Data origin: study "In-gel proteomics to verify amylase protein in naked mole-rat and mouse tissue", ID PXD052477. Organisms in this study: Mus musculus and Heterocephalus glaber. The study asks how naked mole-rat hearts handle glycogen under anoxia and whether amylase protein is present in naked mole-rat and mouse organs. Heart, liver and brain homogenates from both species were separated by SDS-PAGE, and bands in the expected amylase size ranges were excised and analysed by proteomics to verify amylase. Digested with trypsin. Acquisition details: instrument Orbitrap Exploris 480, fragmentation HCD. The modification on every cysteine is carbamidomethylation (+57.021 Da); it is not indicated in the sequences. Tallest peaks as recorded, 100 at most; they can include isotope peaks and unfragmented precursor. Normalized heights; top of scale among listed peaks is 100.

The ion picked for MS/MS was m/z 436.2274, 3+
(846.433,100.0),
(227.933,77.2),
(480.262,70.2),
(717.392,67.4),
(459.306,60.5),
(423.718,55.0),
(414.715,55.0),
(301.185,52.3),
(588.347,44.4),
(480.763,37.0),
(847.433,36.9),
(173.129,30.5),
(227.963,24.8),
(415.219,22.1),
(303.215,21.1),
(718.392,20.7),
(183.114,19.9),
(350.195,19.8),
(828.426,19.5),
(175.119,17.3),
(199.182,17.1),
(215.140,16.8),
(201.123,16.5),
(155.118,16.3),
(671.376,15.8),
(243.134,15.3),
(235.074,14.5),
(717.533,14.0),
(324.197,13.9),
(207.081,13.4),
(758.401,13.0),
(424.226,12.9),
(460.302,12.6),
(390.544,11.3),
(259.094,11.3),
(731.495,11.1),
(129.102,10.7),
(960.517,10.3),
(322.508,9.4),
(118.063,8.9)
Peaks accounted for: y1 +R (175.12) | y2 +K (303.22) | y4 +GV (459.31) | y5 +E (588.35) | y6 +E (717.39) | y7 +E (846.43) | y7++ (423.72) | y8++ +I (480.26) | b2 +M[Oxidation]S (235.07) | y6-H2O++ (350.20) | y7-H2O (828.43) | y7-H2O++ (414.72) | a2 (207.08) | internal SL-CO (173.13) | internal SL-H2O (183.11) | internal SL (201.12) | internal IE-CO (215.14) | internal IE (243.13) | internal EE (259.09) | y7-H2O++ 13C (415.22) | y8++ 13C (480.76) | y6 13C (718.39) | y7 13C (847.43)
Peptide matches:
1. M[Oxidation]SLIEEEGVKR, probability 99%
Mass error: +0.4 ppm
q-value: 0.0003